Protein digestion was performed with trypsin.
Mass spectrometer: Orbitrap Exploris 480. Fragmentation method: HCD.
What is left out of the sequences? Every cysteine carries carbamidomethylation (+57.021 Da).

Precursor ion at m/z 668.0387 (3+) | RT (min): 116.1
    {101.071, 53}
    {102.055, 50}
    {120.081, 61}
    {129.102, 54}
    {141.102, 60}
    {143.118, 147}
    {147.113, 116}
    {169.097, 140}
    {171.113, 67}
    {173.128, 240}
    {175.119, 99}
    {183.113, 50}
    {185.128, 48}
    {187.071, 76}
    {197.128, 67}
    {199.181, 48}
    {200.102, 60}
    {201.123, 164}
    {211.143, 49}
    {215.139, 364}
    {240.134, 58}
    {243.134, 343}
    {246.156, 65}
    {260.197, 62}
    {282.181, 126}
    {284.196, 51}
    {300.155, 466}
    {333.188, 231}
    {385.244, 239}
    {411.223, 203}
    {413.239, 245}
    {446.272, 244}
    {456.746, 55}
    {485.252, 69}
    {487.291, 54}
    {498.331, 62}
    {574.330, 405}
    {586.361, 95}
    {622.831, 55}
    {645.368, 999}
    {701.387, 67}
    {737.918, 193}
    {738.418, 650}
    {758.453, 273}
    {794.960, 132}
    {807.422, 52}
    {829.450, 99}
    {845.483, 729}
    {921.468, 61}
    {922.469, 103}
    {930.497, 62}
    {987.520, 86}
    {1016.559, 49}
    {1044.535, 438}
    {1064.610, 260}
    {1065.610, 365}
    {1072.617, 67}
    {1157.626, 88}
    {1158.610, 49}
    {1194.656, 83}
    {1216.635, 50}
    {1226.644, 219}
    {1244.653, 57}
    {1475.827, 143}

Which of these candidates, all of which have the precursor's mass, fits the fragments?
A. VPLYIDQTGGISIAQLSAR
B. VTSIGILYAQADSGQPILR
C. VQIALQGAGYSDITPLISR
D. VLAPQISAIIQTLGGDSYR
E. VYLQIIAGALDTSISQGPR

VPLYIDQTGGISIAQLSAR, listed as A. Number of matched b and y ions: 18 for A, 3 for B, 1 for C, 2 for D and 1 for E.

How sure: 99%
Ion assignments: {"101.071": "Q immonium", "143.118": "internal GI-CO", "171.113": "internal GI", "173.128": "internal IS-CO", "175.119": "y1+", "183.113": "internal IS-H2O", "185.128": "internal IA", "197.128": "b2+", "200.102": "internal AQ", "201.123": "internal IS", "211.143": "internal PL", "246.156": "y2+", "333.188": "y3+", "385.244": "internal ISIA", "446.272": "y4+", "487.291": "internal PLYI", "574.330": "y5+", "586.361": "b5+", "645.368": "y6+", "701.387": "b6+", "758.453": "y7+", "829.450": "b7+", "845.483": "y8+", "930.497": "b8+", "987.520": "b9+", "1044.535": "b10+", "1072.617": "y11+", "1157.626": "b11+", "1226.644": "b12-H2O+", "1244.653": "b12+"}
Likely co-fragmented peptide: EGLINLDFADVK (2+, m/z 667.35): y1+ 147.113, b2+ 187.071, b3+ 300.155, b4+ 413.239, y7+ 807.422, y8+ 921.468